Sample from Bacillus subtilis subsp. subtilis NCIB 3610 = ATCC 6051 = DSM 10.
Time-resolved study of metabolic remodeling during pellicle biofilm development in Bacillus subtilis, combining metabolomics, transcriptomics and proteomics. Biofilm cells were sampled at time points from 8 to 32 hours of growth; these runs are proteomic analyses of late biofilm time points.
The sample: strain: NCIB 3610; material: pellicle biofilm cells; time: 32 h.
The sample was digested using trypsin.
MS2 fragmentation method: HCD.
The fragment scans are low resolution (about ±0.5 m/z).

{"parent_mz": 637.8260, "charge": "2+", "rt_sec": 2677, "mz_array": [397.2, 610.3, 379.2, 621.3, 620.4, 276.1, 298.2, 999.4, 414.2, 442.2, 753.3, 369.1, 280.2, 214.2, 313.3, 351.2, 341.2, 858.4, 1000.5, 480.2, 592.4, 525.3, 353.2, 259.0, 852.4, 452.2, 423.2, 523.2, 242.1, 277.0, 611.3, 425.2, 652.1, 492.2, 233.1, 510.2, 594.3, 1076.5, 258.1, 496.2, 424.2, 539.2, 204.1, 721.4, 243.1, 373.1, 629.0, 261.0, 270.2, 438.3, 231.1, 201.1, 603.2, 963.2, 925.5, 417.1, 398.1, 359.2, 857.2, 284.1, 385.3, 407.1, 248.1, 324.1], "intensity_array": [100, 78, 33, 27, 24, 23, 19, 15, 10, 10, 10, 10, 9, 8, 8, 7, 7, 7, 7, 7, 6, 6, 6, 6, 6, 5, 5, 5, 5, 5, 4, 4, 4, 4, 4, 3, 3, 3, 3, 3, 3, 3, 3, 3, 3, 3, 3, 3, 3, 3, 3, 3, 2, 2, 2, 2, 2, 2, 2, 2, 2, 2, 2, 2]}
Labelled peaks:
- y2, 204.1
- a2, 248.1
- b2-H2O, 258.1
- b2-NH3, 259.0
- b2, 276.1
- y3, 351.2
- b3, 423.2
- y4, 452.2
- y5, 523.2
- y7, 753.3
- y8, 852.4
- y9, 999.4
- y9 iso1, 1000.5
Putative peptide: FQFVTEATFGK
How sure: good, 90%
Chemical formula: C61H87N13O17
Calculated monoisotopic mass: 1273.6343 Da
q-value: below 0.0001
Organism: Bacillus subtilis
Residues the ladder does not order: F1-Q2, T5-E6, G10-K11